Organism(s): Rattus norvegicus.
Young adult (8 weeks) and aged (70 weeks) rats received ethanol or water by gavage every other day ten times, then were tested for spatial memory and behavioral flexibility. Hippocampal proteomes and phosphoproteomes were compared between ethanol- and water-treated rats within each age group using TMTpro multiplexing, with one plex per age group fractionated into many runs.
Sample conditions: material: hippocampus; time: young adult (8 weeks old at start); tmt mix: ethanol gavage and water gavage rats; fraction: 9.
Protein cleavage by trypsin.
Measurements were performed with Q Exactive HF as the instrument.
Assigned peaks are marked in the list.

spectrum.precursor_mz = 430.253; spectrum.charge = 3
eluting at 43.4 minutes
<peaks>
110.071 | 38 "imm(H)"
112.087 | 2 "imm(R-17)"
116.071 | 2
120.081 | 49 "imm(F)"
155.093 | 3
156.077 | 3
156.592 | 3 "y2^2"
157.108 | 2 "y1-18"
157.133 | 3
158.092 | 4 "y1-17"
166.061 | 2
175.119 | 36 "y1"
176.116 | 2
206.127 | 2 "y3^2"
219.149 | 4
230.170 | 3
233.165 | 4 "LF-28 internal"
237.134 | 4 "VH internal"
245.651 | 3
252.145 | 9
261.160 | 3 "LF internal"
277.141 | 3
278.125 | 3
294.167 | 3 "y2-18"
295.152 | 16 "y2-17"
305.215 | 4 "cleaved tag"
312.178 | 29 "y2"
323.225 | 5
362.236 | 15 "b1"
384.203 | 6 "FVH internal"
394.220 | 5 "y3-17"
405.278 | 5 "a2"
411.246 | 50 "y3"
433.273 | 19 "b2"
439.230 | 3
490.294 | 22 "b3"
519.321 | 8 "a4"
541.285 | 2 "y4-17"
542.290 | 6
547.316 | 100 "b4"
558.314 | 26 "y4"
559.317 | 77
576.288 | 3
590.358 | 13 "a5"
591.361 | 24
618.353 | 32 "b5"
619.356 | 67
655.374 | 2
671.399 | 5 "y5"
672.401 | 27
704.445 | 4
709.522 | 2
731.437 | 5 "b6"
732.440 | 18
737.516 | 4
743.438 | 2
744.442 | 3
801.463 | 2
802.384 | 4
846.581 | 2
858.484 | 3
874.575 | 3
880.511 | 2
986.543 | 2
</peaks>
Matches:
- [TMTpro]-GAGGALFVHR 99%
Modifications: a TMTpro tag on the N-terminus
Chemical formula: C52[13C]7H94N16[15N]2O14
Calculated monoisotopic mass: 1287.7372 Da
Bond coverage: 9 of 9
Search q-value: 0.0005
From protein: NADH dehydrogenase [ubiquinone] flavoprotein 2, mitochondrial (Ndufv2, P19234)
Protein's organism: Rattus norvegicus
Order taken from the database: none